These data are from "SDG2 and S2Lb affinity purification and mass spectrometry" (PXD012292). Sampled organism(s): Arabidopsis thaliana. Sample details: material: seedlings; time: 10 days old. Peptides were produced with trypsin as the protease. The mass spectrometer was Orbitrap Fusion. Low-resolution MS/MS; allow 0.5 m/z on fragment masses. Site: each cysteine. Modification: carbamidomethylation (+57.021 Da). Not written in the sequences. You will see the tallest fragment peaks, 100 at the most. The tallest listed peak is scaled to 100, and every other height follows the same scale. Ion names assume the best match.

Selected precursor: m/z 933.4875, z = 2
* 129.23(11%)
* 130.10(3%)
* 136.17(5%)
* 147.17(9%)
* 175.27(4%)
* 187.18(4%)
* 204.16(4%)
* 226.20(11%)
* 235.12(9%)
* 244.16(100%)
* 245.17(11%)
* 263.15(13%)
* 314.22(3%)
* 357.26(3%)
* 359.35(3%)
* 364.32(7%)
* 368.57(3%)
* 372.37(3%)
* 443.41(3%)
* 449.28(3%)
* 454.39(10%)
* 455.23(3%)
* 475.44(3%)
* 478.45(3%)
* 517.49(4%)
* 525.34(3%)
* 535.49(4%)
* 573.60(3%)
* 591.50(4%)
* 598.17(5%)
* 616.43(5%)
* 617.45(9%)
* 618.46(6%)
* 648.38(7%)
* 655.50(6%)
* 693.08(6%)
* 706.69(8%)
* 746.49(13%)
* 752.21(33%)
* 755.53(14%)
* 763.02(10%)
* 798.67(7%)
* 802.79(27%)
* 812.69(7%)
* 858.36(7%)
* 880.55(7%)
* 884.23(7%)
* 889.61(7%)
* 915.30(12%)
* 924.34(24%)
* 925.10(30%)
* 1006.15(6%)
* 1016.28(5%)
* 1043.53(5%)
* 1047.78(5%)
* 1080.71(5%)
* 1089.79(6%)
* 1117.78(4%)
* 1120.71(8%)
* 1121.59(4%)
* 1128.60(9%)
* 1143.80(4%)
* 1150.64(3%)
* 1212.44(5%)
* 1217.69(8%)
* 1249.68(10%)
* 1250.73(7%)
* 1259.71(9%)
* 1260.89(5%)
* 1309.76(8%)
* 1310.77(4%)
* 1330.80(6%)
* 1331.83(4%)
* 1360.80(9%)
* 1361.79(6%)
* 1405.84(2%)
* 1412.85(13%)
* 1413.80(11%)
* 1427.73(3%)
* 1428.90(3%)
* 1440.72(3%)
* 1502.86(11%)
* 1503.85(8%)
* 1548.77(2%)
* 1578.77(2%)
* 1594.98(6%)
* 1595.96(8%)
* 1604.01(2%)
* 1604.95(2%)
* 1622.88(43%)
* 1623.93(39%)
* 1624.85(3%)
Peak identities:
y_1 +K: 147.17
y_2 +P: 244.16
y_3 +I: 357.26
y_4 +P: 454.39
y_5 +Y: 617.45
y_6 +E: 746.49
y_10: 1217.69
y_12 +ST: 1405.84
y_13 +P: 1502.86
y_13++: 752.21
y_14++ +T: 802.79
b_2 +VY: 263.15
b_3 +T: 364.32
b_10: 1120.71
b_11 +E: 1249.68
b_12 +Y: 1412.85
b_13++ +P: 755.53
b_14 +I: 1622.88
y_1-H2O: 129.23
y_2-H2O: 226.20
b_4-H2O: 443.41
a_2: 235.12
precursor-H2O++: 924.34
immonium Y: 136.17
y_4 13C: 455.23
b_10 13C: 1121.59
b_11 13C: 1250.73
b_12 13C: 1413.80
y_13 13C: 1503.85
b_14 13C: 1623.93
Peptide: VYTPSTSLRDEYPIPK, confident
Modifications: none; Chemical formula: C85H132N20O27; Theoretical neutral mass: 1864.9571 Da; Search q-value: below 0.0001; Neutral mass: 1864.960 Da; Residues the ladder does not order: V1-Y2, S5-T6, S7-D10